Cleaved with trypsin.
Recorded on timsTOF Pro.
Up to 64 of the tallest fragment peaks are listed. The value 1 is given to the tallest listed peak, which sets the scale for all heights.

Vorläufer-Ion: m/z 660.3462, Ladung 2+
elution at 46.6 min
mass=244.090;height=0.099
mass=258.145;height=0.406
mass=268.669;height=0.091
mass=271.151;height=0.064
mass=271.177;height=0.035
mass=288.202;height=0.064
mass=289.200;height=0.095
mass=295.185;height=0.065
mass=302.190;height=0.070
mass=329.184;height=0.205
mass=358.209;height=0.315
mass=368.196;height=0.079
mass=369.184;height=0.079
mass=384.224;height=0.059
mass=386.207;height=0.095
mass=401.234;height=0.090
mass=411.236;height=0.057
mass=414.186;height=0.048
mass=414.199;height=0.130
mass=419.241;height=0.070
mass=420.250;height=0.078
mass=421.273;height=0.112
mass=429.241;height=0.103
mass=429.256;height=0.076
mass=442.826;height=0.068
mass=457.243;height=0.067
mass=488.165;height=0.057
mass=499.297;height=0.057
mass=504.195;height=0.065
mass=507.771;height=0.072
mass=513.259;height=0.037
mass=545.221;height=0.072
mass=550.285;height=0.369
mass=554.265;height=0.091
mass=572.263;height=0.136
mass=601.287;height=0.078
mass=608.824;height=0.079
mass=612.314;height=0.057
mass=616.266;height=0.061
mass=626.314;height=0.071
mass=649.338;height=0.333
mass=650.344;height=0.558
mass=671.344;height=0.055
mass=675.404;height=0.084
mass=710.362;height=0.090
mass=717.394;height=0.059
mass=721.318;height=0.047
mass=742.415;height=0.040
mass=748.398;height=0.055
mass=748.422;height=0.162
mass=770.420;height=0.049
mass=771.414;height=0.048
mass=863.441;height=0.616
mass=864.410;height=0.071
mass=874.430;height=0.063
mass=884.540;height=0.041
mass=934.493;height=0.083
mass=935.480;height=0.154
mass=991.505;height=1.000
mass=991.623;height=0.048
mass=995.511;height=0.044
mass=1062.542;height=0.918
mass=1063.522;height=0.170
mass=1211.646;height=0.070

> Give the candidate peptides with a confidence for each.
SGLAGADVVMMLR (confidence 0.99)

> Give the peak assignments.
258.145  b3
271.177  y2-NH3
288.202  y2
329.184  b4
358.209  a5
368.196  b5-H2O
386.207  b5
401.234  y3-H2O
419.241  y3
457.243  b6
550.285  y4
554.265  b7-H2O
572.263  b7
671.344  b8
748.422  y6
863.441  y7
934.493  y8
991.505  y9
1062.542  y10

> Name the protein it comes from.
Aspartate carbamoyltransferase catalytic subunit (pyrB, Q9A5K4), residues 231 to 243.

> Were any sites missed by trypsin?
The peptide contains none.